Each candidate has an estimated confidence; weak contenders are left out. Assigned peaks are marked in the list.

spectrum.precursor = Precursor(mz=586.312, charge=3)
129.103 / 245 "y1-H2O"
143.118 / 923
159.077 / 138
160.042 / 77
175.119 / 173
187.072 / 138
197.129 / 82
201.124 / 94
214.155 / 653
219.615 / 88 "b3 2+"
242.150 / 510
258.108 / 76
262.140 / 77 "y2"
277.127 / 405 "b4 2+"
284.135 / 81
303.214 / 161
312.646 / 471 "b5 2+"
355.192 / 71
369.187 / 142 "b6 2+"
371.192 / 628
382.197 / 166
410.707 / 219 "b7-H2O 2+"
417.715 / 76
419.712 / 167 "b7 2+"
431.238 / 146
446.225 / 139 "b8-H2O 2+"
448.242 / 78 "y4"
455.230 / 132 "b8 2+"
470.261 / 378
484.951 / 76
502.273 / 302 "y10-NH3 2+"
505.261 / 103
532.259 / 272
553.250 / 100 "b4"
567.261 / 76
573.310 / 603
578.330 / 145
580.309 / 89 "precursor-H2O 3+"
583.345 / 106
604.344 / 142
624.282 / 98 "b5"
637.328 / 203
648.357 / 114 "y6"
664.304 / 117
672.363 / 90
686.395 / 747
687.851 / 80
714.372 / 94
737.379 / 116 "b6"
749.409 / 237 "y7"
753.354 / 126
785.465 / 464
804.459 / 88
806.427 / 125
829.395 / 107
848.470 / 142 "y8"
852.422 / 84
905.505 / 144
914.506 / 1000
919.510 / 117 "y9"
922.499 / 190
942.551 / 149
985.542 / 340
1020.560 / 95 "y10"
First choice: RSH[+57.0215]DALTAVTSLSVDK
Est. probability: 0.45
Lower-ranked matches: [+57.0215]-RSHDALTAVTSLSVDK (prob. 0.20)
The fragments leave the site open.
Precursor neutral mass: 1755.914 Da

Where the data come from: Sample details: method: data-dependent acquisition. The peptides come from proteins digested with trypsin. Note that fragmentation was by HCD.